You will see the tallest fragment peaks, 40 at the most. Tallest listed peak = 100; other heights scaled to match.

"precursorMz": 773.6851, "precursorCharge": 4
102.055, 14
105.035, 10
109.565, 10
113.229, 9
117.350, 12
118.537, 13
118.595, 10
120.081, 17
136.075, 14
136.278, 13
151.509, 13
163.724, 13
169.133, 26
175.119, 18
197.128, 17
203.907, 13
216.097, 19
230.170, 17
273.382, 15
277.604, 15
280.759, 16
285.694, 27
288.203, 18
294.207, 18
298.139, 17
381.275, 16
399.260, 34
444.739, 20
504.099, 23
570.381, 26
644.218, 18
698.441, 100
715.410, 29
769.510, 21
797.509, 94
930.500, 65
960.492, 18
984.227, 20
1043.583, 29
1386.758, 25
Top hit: [+229.1629]-LLNQVLGSEPAPVSAETLLSQAVEQLR (90%)
PTMs: a TMT 6/10/11-plex tag on the N-terminus
Formula: C133[13C]4H232N35[15N]O44
Precursor error: -0.5 ppm
Intensity explained: 58%
From protein: PH domain-containing protein (PLEKHO2, A0ABI7ZH29)
Neutral mass: 3090.711 Da
Assignments: 102.055 immonium E, 169.133 internal-PV-CO, 175.119 y1, 197.128 internal-PV, 216.097 internal-SQ, 230.170 cleaved tag, 288.203 y2, 298.139 internal-EPA, 570.381 b3, 698.441 b4, 715.410 y6, 769.510 a5, 797.509 b5, 930.500 y8, 1043.583 y9, 1386.758 y12

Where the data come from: The sample under study is from Felis catus. Sample details: material: kidney medulla. Protein digestion was performed with trypsin. Mass spectrometer: Orbitrap Fusion Lumos.